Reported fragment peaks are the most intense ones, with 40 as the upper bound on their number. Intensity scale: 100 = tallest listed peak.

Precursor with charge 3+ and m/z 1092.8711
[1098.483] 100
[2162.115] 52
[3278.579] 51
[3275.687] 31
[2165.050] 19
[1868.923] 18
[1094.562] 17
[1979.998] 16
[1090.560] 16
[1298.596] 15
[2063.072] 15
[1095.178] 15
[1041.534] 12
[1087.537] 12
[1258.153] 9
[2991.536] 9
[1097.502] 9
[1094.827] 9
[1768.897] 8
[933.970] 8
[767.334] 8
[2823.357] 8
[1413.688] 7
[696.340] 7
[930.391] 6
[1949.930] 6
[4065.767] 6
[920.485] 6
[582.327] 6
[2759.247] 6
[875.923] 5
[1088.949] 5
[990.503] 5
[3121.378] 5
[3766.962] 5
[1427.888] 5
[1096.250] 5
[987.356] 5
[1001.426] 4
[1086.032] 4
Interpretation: none found
Neutral mass: 3275.591 Da

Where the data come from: The biological material was derived from Homo sapiens. The sample: material: esophageal biopsy. The protease used was trypsin. Spectra from timsTOF Pro 2.